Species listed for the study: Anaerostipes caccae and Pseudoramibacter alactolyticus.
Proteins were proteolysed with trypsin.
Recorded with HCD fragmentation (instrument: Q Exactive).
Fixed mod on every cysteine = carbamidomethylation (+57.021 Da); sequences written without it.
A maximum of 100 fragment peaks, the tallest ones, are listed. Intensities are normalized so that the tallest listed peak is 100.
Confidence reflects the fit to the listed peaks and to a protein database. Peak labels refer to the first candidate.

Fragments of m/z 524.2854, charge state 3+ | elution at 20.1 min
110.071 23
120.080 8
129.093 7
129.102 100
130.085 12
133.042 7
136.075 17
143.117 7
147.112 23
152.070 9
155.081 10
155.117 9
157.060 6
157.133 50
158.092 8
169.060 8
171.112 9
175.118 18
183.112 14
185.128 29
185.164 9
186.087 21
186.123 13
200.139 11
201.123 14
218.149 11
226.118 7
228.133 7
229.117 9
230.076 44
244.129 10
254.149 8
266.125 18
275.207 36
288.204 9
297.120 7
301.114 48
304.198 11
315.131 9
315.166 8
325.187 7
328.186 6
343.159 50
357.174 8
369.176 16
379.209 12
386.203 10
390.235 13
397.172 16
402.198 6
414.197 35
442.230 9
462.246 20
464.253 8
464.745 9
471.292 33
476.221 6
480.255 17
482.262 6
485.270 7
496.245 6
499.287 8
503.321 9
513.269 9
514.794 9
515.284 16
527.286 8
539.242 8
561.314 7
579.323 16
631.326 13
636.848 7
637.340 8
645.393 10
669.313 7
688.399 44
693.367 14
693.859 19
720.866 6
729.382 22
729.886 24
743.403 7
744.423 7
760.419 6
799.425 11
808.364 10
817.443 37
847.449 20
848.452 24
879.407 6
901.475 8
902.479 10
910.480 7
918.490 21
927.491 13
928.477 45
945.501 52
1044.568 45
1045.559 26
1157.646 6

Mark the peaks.
mz,ion
147.112,y1
275.207,y2
390.235,y3
503.321,y4
688.399,y6
817.443,y7
945.501,y8
1044.568,y9
1157.646,y10
579.323,y10++
636.848,y11++
693.859,y12++
729.382,y13++
185.128,b2
414.197,b4
527.286,b5
129.102,y1-H2O
130.085,y1-NH3
799.425,y7-H2O
927.491,y8-H2O
928.477,y8-NH3
464.253,y8-H2O++
464.745,y8-NH3++
720.866,y13-NH3++
397.172,b4-NH3
157.133,a2
386.203,a4
499.287,a5
297.120,internal QEG-H2O
301.114,internal AND
315.131,internal QEG
328.186,internal DLV
343.159,internal NDL
357.174,internal VQE
442.230,internal NDLV
485.270,internal QIDK
729.886,y13++ isotope

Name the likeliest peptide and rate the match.
IANDLVQEGQIDKK, probability 99%

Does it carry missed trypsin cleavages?
1: after K13.

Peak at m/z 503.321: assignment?
m/z 503.321 = y4; the last 4 residues (IDKK), charge 1+.

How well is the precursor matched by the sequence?
Taking 524.2860 as the calculated m/z, the error equals -1.2 ppm.

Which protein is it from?
Pyruvate, phosphate dikinase (ppdK, E6MEY3, Pseudoramibacter alactolyticus), residues 358 to 371.